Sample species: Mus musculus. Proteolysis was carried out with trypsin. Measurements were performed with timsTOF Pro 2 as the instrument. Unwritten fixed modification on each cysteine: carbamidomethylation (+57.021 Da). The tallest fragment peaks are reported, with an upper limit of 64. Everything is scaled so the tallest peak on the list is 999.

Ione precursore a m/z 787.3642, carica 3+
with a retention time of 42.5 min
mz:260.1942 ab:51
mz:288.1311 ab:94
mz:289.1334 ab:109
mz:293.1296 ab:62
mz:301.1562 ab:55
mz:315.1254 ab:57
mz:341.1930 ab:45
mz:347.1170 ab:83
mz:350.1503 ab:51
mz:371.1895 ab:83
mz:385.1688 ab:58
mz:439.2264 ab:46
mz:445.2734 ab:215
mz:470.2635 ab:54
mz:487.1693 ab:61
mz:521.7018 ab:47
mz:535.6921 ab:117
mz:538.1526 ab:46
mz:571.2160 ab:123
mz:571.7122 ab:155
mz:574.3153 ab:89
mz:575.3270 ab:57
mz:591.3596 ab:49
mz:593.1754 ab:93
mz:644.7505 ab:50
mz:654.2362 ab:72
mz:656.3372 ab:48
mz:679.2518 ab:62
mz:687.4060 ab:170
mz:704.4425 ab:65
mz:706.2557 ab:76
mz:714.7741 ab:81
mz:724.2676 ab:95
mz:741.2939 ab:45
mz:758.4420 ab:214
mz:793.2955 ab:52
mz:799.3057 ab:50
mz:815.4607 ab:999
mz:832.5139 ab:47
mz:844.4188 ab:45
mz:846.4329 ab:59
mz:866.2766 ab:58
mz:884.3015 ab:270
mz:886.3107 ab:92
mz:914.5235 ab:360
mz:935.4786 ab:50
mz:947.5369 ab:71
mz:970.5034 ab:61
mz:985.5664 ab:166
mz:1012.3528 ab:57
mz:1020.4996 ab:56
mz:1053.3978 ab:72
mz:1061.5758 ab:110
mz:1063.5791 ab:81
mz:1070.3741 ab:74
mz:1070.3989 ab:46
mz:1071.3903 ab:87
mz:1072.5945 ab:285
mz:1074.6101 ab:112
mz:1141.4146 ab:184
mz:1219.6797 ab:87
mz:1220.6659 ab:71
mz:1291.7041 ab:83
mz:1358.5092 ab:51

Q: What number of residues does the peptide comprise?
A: Peptide length = 22 residues.

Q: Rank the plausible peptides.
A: YQGSCGACWAFSAVGALEGQLK
Posterior probability: 99%
Close rivals: none

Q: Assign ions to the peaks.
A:
  815.4607 y8+
  914.5235 y9+
  1072.5945 y11+
  884.3015 b8+
  445.2734 y4+
  758.4420 y7+
  1141.4146 b10+
  687.4060 y6+
  985.5664 y10+
  724.2676 b7+
  574.3153 y5+
  1219.6797 y12+
  347.1170 CW internal
  371.1895 GALE internal
  706.2557 b7-H2O+
  1070.3741 b9+
  866.2766 b8-H2O+
  260.1942 y2+
  1358.5092 b12-NH3+

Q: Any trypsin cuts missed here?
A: Zero missed sites.